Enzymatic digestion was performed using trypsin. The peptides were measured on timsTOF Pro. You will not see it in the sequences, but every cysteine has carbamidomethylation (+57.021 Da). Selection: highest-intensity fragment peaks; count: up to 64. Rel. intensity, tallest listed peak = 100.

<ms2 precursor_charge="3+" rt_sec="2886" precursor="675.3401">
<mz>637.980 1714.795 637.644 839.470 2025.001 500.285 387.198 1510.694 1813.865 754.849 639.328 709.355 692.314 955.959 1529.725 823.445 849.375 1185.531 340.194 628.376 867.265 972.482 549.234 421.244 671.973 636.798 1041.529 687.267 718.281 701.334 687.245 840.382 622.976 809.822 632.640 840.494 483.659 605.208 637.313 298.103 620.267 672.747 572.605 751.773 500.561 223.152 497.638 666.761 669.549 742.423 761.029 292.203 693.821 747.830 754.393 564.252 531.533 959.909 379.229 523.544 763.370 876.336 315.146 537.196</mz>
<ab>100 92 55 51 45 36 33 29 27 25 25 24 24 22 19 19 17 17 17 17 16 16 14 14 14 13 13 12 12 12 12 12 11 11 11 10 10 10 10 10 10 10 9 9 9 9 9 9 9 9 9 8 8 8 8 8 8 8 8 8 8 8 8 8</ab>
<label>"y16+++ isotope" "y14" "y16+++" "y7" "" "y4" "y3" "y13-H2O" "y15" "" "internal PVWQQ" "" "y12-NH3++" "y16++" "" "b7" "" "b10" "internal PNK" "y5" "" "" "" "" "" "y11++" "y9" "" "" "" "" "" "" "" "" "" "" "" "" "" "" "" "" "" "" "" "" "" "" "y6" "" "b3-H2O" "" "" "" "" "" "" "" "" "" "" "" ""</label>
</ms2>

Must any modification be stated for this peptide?
Negative.

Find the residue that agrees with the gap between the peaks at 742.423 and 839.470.
A residue mass of 97.053, that of proline (P), matches the observed gap of 97.047.

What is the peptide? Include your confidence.
1) IPVWQQACSDPNKLPDR (99%)